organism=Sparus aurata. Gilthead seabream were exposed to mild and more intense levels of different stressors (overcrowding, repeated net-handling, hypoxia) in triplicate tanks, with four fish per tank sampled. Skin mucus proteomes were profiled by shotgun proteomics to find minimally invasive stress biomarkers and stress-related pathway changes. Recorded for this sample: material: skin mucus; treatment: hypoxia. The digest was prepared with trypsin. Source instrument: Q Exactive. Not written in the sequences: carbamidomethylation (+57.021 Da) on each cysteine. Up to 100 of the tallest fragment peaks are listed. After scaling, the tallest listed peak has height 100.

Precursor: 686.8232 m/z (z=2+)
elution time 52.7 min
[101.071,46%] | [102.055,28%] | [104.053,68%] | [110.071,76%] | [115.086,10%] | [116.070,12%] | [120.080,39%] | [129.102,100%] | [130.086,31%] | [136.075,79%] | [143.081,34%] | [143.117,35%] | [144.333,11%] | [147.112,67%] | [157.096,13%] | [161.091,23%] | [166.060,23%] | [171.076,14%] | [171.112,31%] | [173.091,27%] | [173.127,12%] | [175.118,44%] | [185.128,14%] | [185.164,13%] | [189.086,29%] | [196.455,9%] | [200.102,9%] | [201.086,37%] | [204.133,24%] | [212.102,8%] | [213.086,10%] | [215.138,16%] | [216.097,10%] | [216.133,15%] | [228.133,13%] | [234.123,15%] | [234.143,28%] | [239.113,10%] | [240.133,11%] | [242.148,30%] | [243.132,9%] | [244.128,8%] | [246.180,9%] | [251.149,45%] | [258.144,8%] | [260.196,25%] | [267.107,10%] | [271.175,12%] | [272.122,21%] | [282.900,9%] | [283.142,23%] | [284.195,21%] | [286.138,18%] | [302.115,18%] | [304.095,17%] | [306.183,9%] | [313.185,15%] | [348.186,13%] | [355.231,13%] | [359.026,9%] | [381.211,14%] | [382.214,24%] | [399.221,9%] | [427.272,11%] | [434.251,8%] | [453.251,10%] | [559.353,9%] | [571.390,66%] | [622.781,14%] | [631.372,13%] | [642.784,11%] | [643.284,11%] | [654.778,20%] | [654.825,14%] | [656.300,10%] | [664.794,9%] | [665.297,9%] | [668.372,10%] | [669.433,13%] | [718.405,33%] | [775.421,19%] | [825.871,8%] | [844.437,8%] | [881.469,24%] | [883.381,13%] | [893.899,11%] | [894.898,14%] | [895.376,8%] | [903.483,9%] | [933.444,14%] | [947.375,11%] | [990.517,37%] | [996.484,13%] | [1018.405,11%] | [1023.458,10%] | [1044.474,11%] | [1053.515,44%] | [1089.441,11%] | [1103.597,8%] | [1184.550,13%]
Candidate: STMGDYSGQSVIK
Confidence: secure
Modified residues: none
Formula: C57H93N15O22S
Calculated mass: 1371.6340 Da
Error: -1.6 ppm
Bond coverage: 8 of 12
Marked peaks: 147.112 is y1, 260.196 is y2, 631.372 is y6, 718.405 is y7, 881.469 is y8, 996.484 is y9, 1053.515 is y10, 1184.550 is y11, 189.086 is b2, 129.102 is y1-H2O, 130.086 is y1-NH3, 171.076 is b2-H2O, 302.115 is b3-H2O, 161.091 is a2, 304.095 is int. MGD, 101.071 is Q immonium, 104.053 is M immonium, 136.075 is Y immonium